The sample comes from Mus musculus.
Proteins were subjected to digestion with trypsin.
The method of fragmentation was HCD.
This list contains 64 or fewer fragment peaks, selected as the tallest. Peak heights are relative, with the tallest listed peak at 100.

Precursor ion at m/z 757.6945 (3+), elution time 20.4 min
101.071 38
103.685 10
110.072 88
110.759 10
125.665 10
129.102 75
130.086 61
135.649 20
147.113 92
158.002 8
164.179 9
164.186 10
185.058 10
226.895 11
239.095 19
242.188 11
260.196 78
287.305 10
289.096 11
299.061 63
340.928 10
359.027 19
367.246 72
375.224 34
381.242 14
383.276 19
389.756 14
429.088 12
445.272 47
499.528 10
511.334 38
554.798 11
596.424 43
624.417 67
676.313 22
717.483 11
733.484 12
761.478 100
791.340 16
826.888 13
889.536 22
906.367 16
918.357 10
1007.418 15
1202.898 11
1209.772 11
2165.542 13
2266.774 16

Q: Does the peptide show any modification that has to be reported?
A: The answer is yes: carbamidomethylation on C9.

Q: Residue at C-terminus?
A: Residue: lysine (K).

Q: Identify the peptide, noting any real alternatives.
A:
* ILRQLHQSC(+57.02)QTDDGEDDLK	0.99

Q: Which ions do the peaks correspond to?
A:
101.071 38 imm(Q)
103.685 10 n/a
110.072 88 imm(H)
110.759 10 n/a
125.665 10 n/a
129.102 75 y1-H2O
130.086 61 y1-NH3
135.649 20 n/a
147.113 92 y1
158.002 8 n/a
164.179 9 n/a
164.186 10 n/a
185.058 10 n/a
226.895 11 n/a
239.095 19 n/a
242.188 11 y2-H2O
260.196 78 y2
287.305 10 n/a
289.096 11 internal C(+57.02)Q
299.061 63 n/a
340.928 10 n/a
359.027 19 n/a
367.246 72 n/a
375.224 34 y3
381.242 14 b6++
383.276 19 b3
389.756 14 n/a
429.088 12 n/a
445.272 47 b7++
499.528 10 n/a
511.334 38 b4
554.798 11 n/a
596.424 43 a5
624.417 67 b5
676.313 22 y6
717.483 11 n/a
733.484 12 a6
761.478 100 b6
791.340 16 y7
826.888 13 b14++
889.536 22 b7
906.367 16 y8
918.357 10 n/a
1007.418 15 y9
1202.898 11 n/a
1209.772 11 n/a
2165.542 13 n/a
2266.774 16 n/a

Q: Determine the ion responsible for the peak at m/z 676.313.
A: The annotation at m/z 676.313 is y6, which stands for the last 6 residues (GEDDLK), charge 1+.